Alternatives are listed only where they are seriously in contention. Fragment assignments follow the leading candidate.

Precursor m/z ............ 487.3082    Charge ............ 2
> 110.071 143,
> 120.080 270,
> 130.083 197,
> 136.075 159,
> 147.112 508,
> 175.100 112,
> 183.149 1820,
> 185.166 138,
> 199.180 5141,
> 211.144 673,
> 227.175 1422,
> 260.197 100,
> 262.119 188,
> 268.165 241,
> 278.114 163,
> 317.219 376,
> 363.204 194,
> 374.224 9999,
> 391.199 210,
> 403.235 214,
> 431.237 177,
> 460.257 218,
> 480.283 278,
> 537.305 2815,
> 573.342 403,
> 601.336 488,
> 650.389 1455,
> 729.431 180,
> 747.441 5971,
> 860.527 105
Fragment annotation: imm. Y at 136.08, y1+ at 147.11, internal LP-CO at 183.15, a2+ at 199.18, internal LP at 211.14, b2+ at 227.18, y2+ at 260.20, internal PIG at 268.17, internal GYG at 278.11, y3+ at 317.22, y7++ at 374.22, internal IGYG at 391.20, y4+ at 480.28, y5+ at 537.31, internal PIGYGI at 601.34, y6+ at 650.39, y7+ at 747.44, y8+ at 860.53
Suggested sequence: LLPIGYGIK
Probability: 99%
Alternative assignments: none in contention
Molecular formula: C48H80N10O11 | Calculated monoisotopic mass: 972.6008 Da | Precursor mass error: +1.1 ppm | Bond coverage: 8 of 8 | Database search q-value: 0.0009 | Species: Heligmosomoides polygyrus | Observed mass: 972.602 Da

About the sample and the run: Source organism: Heligmosomoides polygyrus bakeri. L4 larvae collected 6 days post infection, cultured in vitro by sex; excretory-secretory proteins trypsin digested; LC-MS/MS on LTQ Orbitrap Elite (HCD); Mascot search against NCBInr Nematoda. The sample: material: excretory-secretory products; time: L4 stage (6 days post infection). The proteins had been digested by trypsin. Instrument used: LTQ Orbitrap Elite.